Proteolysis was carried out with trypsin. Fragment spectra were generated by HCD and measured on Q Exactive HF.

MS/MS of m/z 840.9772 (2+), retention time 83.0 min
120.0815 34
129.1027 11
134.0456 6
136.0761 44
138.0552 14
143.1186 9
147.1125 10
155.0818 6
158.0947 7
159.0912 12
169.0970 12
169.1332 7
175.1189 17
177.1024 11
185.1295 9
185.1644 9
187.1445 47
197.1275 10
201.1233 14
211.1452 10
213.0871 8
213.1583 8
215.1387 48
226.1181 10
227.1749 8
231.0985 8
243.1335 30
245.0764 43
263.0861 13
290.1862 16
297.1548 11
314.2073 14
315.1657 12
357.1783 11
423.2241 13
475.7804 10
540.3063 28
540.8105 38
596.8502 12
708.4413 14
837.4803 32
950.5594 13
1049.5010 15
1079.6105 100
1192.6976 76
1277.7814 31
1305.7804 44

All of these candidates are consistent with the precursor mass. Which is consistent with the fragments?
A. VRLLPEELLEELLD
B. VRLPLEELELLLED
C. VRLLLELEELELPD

Candidate B: VRLPLEELELLLED. Match counts for b and y ions: 7 for A, 11 for B and 2 for C.

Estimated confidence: very strong, 99%
Peak identities:
134.0456	y(1)
211.1452	int. LP
215.1387	int. LE-28
227.1749	int. LL
243.1335	int. LE
245.0764	y(2)-18
263.0861	y(2)
475.7804	b(8)^2
540.3063	b(9)^2
596.8502	b(10)^2
708.4413	b(6)
837.4803	b(7)
950.5594	b(8)
1079.6105	b(9)
1192.6976	b(10)
1277.7814	a(11)
1305.7804	b(11)